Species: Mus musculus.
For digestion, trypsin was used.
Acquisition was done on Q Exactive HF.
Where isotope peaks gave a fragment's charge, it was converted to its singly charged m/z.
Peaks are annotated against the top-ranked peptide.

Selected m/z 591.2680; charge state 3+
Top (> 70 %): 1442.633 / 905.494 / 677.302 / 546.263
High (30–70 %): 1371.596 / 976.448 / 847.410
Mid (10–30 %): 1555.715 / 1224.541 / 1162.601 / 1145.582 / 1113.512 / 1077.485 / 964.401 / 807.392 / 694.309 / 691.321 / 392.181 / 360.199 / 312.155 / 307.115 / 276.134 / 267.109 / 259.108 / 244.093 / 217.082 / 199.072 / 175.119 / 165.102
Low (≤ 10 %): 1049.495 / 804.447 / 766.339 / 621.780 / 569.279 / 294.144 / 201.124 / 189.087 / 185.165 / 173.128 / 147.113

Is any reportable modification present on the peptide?
No, nothing to report.

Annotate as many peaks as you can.
- internal-SL-CO, 173.128
- y1, 175.119
- a2, 189.087
- b2-H2O, 199.072
- internal-SL, 201.124
- b2, 217.082
- internal-GEG, 244.093
- internal-EH, 267.109
- b3-H2O, 312.155
- y3, 360.199
- y5, 546.263
- y11²⁺, 621.780
- y6, 677.302
- y8, 847.410
- b9-H2O, 964.401
- y9, 976.448
- b10-H2O, 1077.485
- y10, 1113.512
- y11-H2O, 1224.541
- y12, 1371.596
- y13, 1442.633
- y14, 1555.715

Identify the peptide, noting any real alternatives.
  ESLAEEHEGLMGEGQR (secure, 99%)

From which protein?
Cleavage and polyadenylation specificity factor subunit 1 (Cpsf1, Q9EPU4), residues 167 to 182.